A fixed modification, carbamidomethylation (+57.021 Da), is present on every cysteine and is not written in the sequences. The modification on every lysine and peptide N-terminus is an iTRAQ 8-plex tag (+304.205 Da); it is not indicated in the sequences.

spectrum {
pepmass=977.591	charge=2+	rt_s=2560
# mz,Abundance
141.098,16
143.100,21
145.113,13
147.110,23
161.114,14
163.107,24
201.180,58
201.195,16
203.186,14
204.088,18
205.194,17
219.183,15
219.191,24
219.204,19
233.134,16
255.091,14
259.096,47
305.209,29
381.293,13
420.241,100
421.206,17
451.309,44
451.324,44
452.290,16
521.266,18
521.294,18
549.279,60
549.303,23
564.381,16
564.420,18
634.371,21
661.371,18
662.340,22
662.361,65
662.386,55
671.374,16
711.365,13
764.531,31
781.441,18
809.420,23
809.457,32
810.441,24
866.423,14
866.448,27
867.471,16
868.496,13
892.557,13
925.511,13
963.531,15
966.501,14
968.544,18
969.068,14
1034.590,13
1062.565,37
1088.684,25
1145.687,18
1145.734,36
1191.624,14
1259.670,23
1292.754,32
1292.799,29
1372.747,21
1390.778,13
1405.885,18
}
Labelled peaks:
- 451.32: y1
- 764.53: y4
- 1088.68: y7
- 1145.73: y8
- 1292.80: y9
- 1405.89: y10
- 420.24: b1
- 549.28: b2
- 662.36: b3
- 809.42: b4
- 866.45: b5
- 1062.57: b7
- 1390.78: b10
- 1259.67: b9-H2O
- 1372.75: b10-H2O
- 521.29: a2
- 634.37: a3
- 781.44: a4
- 1034.59: a7
- 969.07: prec-NH3²⁺
Likeliest peptide: DEIFGPVQSILK (99%)
Explained intensity: 41% | Cleavages seen: 9 of 11 | From protein: aldehyde dehydrogenase (NAD(+)) (Ahy_B01g054897, A0A445AUI1) | Residues: 437-448 | Species: Arachis hypogaea | Precursor neutral mass: 1953.167 Da | Order not shown by the fragments: P6-V7, S9-I10

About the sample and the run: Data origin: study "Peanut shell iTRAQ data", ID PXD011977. The specimen is from Arachis hypogaea. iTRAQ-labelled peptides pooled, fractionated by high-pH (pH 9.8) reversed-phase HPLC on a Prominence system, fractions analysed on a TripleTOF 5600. Digestion of the proteins employed trypsin. The mass spectrometer was TripleTOF 5600.